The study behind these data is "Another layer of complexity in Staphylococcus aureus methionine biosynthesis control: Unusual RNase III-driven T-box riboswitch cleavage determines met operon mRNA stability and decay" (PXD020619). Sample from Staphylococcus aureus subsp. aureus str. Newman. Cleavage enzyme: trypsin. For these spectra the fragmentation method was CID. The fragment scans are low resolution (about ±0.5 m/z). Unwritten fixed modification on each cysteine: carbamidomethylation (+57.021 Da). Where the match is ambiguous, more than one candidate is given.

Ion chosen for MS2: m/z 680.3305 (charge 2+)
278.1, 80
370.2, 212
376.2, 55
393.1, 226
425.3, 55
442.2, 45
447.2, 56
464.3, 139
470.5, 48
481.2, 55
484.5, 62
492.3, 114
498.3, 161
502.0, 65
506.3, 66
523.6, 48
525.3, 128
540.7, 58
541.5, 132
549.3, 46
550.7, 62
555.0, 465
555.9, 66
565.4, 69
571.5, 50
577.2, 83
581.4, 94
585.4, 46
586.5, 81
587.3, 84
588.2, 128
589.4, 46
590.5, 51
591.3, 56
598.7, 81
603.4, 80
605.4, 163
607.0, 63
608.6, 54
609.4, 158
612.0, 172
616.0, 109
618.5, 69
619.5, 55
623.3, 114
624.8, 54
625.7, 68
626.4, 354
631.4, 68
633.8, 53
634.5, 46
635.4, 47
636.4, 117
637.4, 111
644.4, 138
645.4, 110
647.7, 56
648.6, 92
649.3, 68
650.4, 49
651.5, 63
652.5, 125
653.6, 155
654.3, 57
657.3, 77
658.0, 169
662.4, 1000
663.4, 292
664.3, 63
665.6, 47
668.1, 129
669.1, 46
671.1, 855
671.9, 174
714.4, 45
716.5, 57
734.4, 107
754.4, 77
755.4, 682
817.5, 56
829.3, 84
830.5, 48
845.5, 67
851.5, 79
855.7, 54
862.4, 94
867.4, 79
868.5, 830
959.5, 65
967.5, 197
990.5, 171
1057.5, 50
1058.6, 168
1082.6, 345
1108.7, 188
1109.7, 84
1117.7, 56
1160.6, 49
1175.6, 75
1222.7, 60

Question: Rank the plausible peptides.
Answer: YNDVLEQQGQR[Label:13C(6)15N(4)]
Confidence: 99%
Other candidates: nothing close

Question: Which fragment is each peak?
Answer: 278.1 = b2; 370.2 = y3; 376.2 = b3-NH3; 393.1 = b3; 464.3 = a4; 481.2 = y4-NH3; 492.3 = b4; 498.3 = y4; 587.3 = b5-H2O; 588.2 = b5-NH3; 598.7 = y10++; 605.4 = b5; 626.4 = y5; 671.1 = prec-H2O++; 734.4 = b6; 755.4 = y6; 845.5 = b7-NH3; 851.5 = y7-NH3; 862.4 = b7; 868.5 = y7; 967.5 = y8; 990.5 = b8; 1082.6 = y9; 1175.6 = b10

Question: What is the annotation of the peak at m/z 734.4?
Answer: m/z 734.4 is b6: the first 6 residues (YNDVLE), charge 1+.

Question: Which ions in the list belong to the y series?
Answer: y3, y4, y5, y6, y7, y8, y9 and y10.